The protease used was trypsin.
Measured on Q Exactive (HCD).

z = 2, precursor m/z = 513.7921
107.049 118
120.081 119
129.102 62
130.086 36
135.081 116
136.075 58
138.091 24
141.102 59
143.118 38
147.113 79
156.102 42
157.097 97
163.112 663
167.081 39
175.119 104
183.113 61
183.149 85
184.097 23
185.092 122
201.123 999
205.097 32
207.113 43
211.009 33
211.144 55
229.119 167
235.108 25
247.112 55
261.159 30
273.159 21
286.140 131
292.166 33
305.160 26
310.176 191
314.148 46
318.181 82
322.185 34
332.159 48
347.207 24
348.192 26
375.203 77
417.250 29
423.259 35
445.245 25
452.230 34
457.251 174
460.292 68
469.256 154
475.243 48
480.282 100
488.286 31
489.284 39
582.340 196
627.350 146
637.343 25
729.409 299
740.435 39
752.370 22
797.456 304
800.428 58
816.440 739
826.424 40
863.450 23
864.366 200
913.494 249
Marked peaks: y1 +R 175.119 | y2 +F 322.185 | y3 +F 469.256 | y4 +L 582.340 | y5 +F 729.409 | y6 +S 816.440 | y7 +P 913.494 | y7^2 457.251 | b2 +LP 211.144 | b4 +SF 445.245 | y2-NH3 305.160 | y3-NH3 452.230 | a2 183.149 | a4 417.250 | PSF-H2O internal 314.148 | PSF internal 332.159 | SFL internal 348.192 | immonium F 120.081
Ranking:
#1 LPSFLFFR 0.99
PTMs: none
Error: -0.2 ppm
Share of listed intensity explained: 34%
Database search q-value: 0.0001
Order not shown by the fragments: none